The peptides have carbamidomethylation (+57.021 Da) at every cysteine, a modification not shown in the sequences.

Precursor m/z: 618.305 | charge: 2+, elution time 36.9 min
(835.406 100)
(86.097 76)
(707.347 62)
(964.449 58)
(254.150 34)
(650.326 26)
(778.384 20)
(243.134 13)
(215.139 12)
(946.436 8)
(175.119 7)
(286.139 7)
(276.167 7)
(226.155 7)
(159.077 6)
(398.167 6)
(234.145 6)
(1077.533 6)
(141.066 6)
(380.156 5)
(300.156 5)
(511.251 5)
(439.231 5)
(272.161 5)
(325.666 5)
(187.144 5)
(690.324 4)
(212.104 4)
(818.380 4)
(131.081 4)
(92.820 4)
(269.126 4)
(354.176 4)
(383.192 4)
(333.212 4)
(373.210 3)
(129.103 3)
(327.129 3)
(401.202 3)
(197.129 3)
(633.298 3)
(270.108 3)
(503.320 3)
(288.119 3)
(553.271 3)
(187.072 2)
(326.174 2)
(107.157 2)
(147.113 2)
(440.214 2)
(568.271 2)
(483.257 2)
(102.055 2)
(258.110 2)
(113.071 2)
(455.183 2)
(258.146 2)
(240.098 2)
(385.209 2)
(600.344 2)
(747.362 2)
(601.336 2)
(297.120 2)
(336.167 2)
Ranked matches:
1. GTIEGAGPNYTR	99%
Elemental formula: C52H82N16O19
Theoretical neutral mass: 1234.5942 Da
Matched intensity: 86%
Bonds covered: 10 of 11
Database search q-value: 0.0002
Stretches of unproven order: G1-T2
Fragment ions:
86.097  imm L/I
102.055  imm E
131.081  a(2)
141.066  b(2)-H2O
159.077  b(2)
175.119  y(1)
187.072  internal EG
187.144  internal TI-CO
197.129  internal TI-H2O
212.104  internal PN
215.139  internal TI
240.098  internal EGA-H2O
243.134  internal IE
254.150  b(3)-H2O
258.110  internal EGA
269.126  internal GPN
272.161  b(3)
276.167  y(2)
300.156  internal IEG
354.176  y(6)++
373.210  a(4)
383.192  b(4)-H2O
401.202  b(4)
439.231  y(3)
440.214  b(5)-H2O
511.251  b(6)-H2O
553.271  y(4)
568.271  b(7)-H2O
633.298  y(5)-NH3
650.326  y(5)
690.324  y(6)-NH3
707.347  y(6)
778.384  y(7)
818.380  y(8)-NH3
835.406  y(8)
946.436  y(9)-H2O
964.449  y(9)
1077.533  y(10)

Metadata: Taxonomy: Segatella baroniae B14. Conditions of this sample: strain: B14; material: cells; medium: M2-B. Protease for the digest: trypsin. Which instrument and fragmentation? Q Exactive HF and HCD.